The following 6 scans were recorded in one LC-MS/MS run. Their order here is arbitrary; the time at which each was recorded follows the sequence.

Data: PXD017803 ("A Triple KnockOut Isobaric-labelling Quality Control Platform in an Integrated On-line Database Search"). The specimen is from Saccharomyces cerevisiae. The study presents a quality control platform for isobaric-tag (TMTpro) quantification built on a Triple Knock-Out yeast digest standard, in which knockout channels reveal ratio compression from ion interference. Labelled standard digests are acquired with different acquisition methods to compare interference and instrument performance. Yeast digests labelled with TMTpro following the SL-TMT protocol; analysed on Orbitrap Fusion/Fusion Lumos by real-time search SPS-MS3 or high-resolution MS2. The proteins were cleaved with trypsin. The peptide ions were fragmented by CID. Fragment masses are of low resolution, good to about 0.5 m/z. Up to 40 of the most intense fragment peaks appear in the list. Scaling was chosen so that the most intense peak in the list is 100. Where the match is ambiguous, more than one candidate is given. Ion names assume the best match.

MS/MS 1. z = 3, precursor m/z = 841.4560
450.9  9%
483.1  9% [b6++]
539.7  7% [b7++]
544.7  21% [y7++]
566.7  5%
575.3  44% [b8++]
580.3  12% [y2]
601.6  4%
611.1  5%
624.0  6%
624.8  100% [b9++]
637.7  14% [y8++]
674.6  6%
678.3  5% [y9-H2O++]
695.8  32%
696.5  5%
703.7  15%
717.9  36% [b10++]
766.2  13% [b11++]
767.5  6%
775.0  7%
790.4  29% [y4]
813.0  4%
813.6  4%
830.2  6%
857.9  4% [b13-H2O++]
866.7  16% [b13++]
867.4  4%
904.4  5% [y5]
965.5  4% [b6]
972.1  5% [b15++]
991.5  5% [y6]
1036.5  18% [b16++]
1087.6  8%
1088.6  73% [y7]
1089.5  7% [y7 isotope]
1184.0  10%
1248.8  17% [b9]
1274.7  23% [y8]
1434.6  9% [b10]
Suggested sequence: (+304.21)-YSTGDHLAVWPSNPLEK(+304.21), 99%
Retention time: 29.9 min

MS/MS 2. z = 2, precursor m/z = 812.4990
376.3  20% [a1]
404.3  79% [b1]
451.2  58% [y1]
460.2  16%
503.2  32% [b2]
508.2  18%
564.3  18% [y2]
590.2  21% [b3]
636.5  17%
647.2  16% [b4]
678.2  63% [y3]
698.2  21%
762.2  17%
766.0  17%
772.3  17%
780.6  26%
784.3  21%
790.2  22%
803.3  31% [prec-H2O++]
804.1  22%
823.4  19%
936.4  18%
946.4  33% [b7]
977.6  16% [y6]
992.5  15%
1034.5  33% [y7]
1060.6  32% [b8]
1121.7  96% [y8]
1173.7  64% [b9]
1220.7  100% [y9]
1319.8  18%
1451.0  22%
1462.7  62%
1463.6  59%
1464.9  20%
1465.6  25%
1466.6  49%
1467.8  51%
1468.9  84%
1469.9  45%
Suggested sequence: (+304.21)-VVSGGLENIK(+304.21), 99%
Retention time: 20.2 min

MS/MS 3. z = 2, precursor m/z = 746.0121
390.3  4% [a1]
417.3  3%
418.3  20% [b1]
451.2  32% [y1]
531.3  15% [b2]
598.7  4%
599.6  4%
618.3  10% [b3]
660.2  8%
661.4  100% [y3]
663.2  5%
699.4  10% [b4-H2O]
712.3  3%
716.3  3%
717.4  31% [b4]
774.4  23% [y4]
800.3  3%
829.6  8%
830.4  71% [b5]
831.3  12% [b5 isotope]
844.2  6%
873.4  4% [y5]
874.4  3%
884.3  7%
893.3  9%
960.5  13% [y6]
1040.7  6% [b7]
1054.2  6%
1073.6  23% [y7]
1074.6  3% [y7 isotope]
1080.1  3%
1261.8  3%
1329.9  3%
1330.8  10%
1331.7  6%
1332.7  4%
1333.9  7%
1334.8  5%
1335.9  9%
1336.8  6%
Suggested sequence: (+304.21)-LLSVIPLK(+304.21), 99%
Retention time: 38.2 min

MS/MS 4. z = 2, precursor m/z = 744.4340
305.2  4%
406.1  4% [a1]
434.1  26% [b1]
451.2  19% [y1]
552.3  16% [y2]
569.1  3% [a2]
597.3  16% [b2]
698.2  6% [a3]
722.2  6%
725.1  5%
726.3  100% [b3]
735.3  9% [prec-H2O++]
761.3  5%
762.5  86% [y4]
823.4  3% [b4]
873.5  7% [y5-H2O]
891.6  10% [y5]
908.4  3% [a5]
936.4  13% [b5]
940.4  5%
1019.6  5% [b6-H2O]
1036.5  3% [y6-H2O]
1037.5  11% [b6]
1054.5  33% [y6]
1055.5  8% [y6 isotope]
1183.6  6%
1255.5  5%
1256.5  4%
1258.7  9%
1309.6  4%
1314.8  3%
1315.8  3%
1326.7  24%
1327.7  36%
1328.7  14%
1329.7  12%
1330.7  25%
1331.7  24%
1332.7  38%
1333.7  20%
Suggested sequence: (+304.21)-EYEPLTK(+304.21), 99%
Retention time: 11.0 min

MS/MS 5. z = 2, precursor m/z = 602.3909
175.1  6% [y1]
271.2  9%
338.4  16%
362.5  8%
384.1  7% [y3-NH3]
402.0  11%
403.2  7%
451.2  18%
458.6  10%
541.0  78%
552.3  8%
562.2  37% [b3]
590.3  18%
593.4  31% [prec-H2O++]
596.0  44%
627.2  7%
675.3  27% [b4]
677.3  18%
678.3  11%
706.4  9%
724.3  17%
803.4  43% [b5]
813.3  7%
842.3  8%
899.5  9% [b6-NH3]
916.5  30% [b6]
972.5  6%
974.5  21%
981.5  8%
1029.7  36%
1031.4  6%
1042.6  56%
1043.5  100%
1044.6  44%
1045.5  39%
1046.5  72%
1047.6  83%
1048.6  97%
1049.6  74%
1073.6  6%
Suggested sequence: (+304.21)-GSLIQLLR, 99%
Retention time: 30.7 min

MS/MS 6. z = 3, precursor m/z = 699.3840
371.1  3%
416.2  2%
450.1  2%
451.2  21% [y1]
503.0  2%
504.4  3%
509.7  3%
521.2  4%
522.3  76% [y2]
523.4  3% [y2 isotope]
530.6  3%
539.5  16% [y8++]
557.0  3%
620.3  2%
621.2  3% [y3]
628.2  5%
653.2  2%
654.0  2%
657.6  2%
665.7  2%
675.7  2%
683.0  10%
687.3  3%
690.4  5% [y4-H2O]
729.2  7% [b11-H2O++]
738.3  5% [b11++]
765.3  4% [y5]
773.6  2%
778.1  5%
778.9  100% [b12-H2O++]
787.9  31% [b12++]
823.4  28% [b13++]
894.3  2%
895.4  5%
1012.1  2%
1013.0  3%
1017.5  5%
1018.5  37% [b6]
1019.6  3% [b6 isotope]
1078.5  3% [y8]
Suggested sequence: (+304.21)-EQVEDIPSEGSVAK(+304.21), 99%
Retention time: 13.6 min